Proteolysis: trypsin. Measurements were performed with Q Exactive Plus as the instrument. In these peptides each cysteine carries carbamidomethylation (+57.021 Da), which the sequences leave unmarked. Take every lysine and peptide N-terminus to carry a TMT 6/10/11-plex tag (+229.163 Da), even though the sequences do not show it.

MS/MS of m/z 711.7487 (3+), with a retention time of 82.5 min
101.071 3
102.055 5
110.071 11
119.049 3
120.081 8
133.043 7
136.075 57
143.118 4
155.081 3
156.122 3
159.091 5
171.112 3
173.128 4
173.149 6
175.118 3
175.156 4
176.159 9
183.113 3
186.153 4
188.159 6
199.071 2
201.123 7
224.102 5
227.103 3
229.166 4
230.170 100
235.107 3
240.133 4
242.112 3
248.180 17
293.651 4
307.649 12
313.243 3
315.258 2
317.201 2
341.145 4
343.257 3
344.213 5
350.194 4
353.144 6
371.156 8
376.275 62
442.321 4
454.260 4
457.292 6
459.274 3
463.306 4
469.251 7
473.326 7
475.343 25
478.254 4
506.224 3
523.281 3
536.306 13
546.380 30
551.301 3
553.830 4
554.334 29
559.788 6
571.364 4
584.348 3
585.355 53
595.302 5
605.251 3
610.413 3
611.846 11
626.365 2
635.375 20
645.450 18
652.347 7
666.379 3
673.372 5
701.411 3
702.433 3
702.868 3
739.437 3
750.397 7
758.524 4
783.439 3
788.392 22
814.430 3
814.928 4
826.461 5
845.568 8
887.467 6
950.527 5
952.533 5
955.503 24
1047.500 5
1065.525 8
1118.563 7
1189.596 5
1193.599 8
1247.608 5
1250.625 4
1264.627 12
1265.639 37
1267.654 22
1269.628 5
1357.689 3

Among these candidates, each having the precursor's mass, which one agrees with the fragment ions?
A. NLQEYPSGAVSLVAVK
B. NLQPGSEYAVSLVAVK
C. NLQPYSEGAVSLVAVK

NLQPGSEYAVSLVAVK, choice B. b and y ions matched: 11 for A, 13 for B and 11 for C.

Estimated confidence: 99%
Ions assigned:
- 101.07: immonium Q
- 102.06: immonium E
- 136.08: immonium Y
- 224.10: int PGS-18
- 230.17: intact tag
- 242.11: int PGS
- 344.21: b1
- 371.16: int PGSE
- 376.28: y1
- 457.29: b2
- 475.34: y2
- 546.38: y3
- 585.36: b3
- 605.25: int PGSEYA
- 645.45: y4
- 758.52: y5
- 826.46: b6
- 845.57: y6
- 955.50: b7
- 1118.56: b8
- 1189.60: b9
- 1357.69: b11-18